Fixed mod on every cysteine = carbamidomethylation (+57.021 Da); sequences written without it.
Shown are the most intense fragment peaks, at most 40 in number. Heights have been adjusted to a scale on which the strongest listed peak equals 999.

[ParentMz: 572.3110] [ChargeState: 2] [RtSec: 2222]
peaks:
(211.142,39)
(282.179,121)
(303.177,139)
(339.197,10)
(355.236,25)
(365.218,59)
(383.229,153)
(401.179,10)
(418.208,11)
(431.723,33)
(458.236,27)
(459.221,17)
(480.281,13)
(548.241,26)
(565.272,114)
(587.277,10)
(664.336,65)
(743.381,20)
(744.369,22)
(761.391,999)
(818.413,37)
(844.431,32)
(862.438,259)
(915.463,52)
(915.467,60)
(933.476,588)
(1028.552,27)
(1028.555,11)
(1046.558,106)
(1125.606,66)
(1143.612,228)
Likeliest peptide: PIATPVFDGAR
Probability: 99%
Mods: none
Formula: C52H82N14O15
Precursor mass error: -0.8 ppm
Explained intensity: 95%
Source protein: DNA-directed RNA polymerase subunit beta (rpoB, B8GZW7)
Residues: 1195-1205
Measured neutral mass: 1142.607 Da
Matched peaks:
211.142 b2
282.179 b3
303.177 y3
355.236 a4
365.218 b4-H2O
383.229 b4
401.179 y4-NH3
418.208 y4
431.723 y8^2
458.236 y9-H2O^2
459.221 int(PVFD)
480.281 b5
548.241 y5-NH3
565.272 y5
587.277 int(PVFDGA)
664.336 y6
743.381 y7-H2O
744.369 y7-NH3
761.391 y7
844.431 y8-H2O
862.438 y8
915.467 y9-H2O
933.476 y9
1028.552 y10-H2O
1046.558 y10
1143.612 parent

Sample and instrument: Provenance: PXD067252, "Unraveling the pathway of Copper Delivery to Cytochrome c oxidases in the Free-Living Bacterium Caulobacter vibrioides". Sample: Caulobacter vibrioides NA1000. Sample details: strain: NA1000; material: whole cells. Proteolysis: trypsin. The experiment used timsTOF Pro as its mass spectrometer.